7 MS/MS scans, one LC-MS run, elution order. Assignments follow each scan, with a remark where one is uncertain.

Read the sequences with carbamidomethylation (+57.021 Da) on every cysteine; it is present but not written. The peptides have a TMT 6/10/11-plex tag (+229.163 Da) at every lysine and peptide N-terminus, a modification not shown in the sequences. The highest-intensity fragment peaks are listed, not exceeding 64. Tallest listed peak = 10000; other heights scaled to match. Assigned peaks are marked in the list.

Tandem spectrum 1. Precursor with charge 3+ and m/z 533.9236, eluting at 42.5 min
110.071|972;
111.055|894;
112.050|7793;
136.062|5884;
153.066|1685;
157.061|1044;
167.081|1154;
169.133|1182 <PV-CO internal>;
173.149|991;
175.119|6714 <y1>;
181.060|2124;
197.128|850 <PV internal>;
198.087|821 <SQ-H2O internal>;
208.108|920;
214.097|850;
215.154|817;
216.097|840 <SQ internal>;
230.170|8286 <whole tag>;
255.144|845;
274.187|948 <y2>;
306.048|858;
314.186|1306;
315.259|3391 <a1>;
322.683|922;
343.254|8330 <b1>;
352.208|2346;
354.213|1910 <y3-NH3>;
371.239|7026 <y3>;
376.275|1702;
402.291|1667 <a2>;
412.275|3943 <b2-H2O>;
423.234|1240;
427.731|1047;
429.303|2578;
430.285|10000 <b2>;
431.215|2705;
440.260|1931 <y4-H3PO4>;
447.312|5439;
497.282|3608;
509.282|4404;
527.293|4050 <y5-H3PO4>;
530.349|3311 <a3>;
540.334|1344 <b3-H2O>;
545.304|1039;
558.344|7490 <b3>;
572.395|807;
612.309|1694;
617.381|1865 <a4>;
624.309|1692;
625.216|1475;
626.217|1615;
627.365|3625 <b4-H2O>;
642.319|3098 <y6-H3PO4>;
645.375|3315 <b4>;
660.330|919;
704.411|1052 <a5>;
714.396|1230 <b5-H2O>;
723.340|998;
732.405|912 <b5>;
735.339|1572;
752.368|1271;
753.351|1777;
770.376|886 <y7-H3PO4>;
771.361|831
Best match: LSQSSQDSS(+79.97)PVR
Certainty: good, 90%
Precursor mass error: -0.9 ppm | Taxon: Homo sapiens | Neutral mass: 1598.749 Da

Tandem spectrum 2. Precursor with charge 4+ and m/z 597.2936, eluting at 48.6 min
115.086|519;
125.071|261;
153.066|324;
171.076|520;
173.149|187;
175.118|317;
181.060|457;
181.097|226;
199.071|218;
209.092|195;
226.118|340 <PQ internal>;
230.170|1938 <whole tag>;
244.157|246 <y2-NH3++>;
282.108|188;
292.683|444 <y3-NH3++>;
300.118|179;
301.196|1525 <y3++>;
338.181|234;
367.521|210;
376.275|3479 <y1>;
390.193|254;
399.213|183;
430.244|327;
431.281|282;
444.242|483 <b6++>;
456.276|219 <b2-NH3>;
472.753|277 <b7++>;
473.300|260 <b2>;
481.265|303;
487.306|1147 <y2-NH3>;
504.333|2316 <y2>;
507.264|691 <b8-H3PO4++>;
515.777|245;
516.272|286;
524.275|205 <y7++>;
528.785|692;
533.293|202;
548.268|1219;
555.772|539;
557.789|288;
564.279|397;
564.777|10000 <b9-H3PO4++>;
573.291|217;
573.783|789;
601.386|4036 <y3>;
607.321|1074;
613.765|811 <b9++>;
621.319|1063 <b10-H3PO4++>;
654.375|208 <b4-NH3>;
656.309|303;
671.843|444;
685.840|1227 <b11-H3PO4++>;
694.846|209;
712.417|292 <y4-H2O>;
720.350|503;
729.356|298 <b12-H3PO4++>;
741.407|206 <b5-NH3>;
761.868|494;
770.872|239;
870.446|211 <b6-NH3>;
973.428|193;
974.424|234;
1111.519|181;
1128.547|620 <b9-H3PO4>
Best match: SRPTSEGS(+79.97)DIESTEPQK
Certainty: firm, 99%
Precursor mass error: -0.6 ppm | Taxon: Homo sapiens | Neutral mass: 2385.145 Da

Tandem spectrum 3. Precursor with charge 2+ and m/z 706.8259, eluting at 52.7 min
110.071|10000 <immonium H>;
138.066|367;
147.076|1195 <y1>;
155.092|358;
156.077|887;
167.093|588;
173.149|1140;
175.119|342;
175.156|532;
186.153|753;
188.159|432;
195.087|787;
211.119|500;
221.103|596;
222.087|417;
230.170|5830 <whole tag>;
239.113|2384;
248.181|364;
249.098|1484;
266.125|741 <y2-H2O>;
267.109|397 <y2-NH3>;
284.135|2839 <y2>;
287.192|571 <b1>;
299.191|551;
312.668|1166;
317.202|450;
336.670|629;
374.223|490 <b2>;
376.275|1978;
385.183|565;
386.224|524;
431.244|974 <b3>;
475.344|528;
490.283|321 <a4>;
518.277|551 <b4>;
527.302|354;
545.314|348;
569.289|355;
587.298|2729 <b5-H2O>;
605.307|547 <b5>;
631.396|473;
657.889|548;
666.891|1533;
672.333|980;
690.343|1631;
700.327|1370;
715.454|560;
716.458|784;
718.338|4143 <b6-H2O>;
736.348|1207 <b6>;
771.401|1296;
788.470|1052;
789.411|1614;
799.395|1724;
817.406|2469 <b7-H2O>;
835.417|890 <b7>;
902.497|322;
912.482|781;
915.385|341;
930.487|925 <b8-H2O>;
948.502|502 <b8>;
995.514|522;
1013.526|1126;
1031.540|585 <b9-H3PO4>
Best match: GSGSSMVLT(+79.97)HQ
Certainty: fair, 70%
Not ruled out: GSGSS(+79.97)MVLTHQ [speculative, 30%]
These differ only in where the modification sits.
Taxon: Homo sapiens | Neutral mass: 1411.637 Da

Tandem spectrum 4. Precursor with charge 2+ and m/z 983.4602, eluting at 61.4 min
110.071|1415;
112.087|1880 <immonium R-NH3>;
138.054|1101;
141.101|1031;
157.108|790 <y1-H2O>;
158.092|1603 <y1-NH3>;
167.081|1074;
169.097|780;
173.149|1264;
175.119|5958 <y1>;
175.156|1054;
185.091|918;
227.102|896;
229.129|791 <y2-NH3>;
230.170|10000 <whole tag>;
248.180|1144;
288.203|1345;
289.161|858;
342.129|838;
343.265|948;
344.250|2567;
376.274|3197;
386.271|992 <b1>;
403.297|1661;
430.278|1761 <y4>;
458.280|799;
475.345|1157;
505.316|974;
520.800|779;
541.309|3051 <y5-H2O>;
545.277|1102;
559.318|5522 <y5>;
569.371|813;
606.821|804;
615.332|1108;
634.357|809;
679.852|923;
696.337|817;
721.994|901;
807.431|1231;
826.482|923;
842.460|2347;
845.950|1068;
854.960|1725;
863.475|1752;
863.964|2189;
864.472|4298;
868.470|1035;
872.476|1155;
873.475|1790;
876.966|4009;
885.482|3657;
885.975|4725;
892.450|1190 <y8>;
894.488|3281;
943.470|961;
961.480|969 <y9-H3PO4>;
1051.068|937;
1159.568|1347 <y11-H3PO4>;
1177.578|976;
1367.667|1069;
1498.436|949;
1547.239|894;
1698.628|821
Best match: RS(+79.97)RPTS(+79.97)FADELAAR
Certainty: fair, 80%
Not ruled out: RS(+79.97)RPT(+79.97)SFADELAAR [speculative, 10%]
These differ only in where the modification sits.
Neutral mass: 1964.906 Da

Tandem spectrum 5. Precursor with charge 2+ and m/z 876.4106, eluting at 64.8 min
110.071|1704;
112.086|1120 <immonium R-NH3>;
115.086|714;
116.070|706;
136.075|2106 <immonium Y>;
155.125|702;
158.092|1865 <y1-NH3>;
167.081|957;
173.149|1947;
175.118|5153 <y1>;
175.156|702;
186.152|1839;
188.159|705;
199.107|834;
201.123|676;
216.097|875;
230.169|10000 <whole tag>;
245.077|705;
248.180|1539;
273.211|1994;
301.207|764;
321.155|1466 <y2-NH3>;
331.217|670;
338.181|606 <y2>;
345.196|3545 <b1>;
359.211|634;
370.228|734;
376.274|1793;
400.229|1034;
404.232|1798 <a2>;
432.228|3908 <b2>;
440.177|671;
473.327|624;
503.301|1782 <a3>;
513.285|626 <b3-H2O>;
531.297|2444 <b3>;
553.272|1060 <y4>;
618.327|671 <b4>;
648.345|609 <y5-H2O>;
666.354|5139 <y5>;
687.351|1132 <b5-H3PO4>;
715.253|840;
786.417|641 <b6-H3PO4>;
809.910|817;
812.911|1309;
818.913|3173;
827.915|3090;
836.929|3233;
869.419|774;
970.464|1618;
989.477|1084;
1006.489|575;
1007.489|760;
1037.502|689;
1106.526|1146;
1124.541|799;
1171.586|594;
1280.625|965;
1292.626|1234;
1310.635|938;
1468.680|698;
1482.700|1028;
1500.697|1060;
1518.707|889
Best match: DSVSS(+79.97)VSDISQYR
Certainty: fair, 75%
Not ruled out: DSVSSVS(+79.97)DISQYR [speculative, 15%]
These differ only in where the modification sits.
Taxon: Homo sapiens | Neutral mass: 1750.807 Da

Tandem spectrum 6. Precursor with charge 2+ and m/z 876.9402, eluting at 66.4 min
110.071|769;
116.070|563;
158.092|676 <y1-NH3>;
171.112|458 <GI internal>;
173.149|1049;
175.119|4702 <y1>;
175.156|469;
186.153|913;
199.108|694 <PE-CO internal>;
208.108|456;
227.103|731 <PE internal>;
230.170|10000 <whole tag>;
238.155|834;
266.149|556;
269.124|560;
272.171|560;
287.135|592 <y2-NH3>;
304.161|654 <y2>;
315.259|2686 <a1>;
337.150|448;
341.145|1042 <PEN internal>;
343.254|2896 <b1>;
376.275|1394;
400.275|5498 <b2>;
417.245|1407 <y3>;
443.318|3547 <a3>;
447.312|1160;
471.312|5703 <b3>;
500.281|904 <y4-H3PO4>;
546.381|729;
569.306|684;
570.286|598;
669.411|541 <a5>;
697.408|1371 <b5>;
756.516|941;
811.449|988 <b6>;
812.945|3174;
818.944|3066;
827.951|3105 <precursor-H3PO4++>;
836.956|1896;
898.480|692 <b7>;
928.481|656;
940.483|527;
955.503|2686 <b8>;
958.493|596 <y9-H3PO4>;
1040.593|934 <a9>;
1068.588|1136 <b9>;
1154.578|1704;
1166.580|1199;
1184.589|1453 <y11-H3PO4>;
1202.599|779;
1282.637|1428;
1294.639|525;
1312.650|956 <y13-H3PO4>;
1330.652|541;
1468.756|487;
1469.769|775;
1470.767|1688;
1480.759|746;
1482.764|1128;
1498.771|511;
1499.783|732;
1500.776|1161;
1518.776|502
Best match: LGAPENSGIST(+79.97)LER
Certainty: good, 85%
Not ruled out: LGAPENSGIS(+79.97)TLER [speculative, 10%]
These differ only in where the modification sits.
Precursor mass error: +0.0 ppm | Taxon: Homo sapiens | Neutral mass: 1751.866 Da

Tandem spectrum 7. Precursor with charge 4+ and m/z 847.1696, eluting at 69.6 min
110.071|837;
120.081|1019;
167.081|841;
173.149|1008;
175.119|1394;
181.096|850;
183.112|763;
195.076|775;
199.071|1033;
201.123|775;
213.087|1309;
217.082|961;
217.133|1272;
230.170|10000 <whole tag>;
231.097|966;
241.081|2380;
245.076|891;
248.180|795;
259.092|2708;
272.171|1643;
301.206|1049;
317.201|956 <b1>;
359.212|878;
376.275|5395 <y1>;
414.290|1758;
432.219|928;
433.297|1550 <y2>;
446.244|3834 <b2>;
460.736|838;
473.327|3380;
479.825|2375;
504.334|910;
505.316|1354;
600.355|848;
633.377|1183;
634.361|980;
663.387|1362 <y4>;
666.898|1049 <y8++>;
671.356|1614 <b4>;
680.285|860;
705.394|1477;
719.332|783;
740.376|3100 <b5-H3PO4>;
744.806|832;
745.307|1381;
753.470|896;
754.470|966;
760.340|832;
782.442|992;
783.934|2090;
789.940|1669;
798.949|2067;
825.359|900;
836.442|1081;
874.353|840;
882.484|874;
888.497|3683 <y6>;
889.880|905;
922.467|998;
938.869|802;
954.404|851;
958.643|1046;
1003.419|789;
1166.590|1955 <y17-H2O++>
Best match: SEPQS(+79.97)PTEELSEAETESKPQTEGK
Certainty: fair, 80%
Not ruled out: SEPQSPTEELS(+79.97)EAETESKPQTEGK [speculative, 5%]
These differ only in where the modification sits.
Taxon: Homo sapiens | Neutral mass: 3384.649 Da

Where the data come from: organism=Homo sapiens. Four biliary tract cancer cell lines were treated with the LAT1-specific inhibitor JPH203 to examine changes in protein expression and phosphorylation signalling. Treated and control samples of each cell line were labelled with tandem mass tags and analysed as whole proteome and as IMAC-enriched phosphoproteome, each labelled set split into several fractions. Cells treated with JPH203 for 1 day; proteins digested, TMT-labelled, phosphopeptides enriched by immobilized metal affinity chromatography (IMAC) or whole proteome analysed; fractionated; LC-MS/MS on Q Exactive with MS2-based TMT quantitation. Sample conditions: strain: HuCCT1; material: biliary tract cancer cells; extract: IMAC phosphopeptide enrichment. enzyme=trypsin. Note that the instrument was Q Exactive.